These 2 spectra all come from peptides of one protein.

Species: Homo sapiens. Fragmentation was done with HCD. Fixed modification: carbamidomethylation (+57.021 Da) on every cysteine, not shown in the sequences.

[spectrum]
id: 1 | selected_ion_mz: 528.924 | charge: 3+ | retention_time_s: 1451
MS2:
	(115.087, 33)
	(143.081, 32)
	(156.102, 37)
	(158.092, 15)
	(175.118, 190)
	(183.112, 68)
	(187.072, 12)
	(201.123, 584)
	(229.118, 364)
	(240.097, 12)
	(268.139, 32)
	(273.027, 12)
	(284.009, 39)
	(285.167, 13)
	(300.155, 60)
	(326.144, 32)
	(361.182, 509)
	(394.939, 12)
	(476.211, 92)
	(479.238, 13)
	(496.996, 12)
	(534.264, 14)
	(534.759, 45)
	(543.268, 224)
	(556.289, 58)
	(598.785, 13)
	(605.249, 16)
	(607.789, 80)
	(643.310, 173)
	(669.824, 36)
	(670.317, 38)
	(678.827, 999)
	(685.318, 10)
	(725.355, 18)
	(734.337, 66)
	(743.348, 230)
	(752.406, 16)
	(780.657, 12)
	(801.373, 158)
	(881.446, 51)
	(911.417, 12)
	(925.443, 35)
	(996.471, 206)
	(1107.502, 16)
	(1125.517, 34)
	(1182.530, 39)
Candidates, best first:
- VEAAEQRPVEDGER, very strong
Fragment assignments: 115.087 -> AA-CO internal, 143.081 -> AA internal, 158.092 -> y1-NH3, 175.118 -> y1, 187.072 -> GE internal, 201.123 -> a2, 229.118 -> b2, 285.167 -> QR internal, 300.155 -> b3, 361.182 -> y3, 476.211 -> y4, 479.238 -> y8^2, 534.264 -> y9-H2O^2, 534.759 -> y9-NH3^2, 543.268 -> y9^2, 598.785 -> y10-H2O^2, 605.249 -> y5, 607.789 -> y10^2, 643.310 -> y11^2, 669.824 -> y12-H2O^2, 670.317 -> y12-NH3^2, 678.827 -> y12^2, 734.337 -> y13-H2O^2, 743.348 -> y13^2, 801.373 -> y7, 881.446 -> b8

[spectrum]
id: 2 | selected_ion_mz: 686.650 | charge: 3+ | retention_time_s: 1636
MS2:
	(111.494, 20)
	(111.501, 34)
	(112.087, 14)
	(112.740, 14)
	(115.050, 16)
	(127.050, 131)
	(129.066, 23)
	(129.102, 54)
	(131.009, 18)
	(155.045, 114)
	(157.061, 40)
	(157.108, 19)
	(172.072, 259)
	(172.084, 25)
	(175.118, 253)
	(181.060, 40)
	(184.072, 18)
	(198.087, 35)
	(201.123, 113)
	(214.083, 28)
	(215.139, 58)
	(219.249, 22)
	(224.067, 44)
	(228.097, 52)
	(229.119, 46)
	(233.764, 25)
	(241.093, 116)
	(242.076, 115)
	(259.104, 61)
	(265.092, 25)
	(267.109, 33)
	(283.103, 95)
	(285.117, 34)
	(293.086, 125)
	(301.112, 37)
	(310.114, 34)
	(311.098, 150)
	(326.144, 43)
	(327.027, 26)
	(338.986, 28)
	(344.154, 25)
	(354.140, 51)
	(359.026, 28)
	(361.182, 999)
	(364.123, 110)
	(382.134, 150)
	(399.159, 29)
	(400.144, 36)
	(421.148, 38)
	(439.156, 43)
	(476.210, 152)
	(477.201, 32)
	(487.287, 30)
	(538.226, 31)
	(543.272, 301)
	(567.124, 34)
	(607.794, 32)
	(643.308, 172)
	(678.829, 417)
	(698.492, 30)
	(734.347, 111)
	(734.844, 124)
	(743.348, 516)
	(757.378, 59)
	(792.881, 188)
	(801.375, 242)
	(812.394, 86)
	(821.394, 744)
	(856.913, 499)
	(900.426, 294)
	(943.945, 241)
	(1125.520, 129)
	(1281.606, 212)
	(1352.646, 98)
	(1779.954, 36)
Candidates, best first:
- GNSSAGVEAAEQRPVEDGER, very strong
Fragment assignments: 112.087 -> Imm-R-NH3, 129.066 -> AG internal, 155.045 -> b2-NH3, 157.108 -> y1-H2O, 172.072 -> b2, 175.118 -> y1, 201.123 -> VE-CO internal, 229.119 -> VE internal, 241.093 -> b3-H2O, 242.076 -> b3-NH3, 259.104 -> b3, 344.154 -> y3-NH3, 361.182 -> y3, 399.159 -> b5-H2O, 400.144 -> b5-NH3, 476.210 -> y4, 543.272 -> y9^2, 607.794 -> y10^2, 643.308 -> y11^2, 678.829 -> y12^2, 734.347 -> y13-H2O^2, 734.844 -> y13-H2O^2 M+1, 743.348 -> y13^2, 792.881 -> y14^2, 801.375 -> y7, 812.394 -> y15-H2O^2, 821.394 -> y15^2, 856.913 -> y16^2, 900.426 -> y17^2, 943.945 -> y18^2

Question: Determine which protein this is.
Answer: Phostensin (PPP1R18, Q6NYC8).

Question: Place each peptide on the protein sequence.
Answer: GNSSAGVEAAEQRPVEDGER (305-324), VEAAEQRPVEDGER (311-324).

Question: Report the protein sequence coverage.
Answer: Of 613 residues, they cover 20 (3%).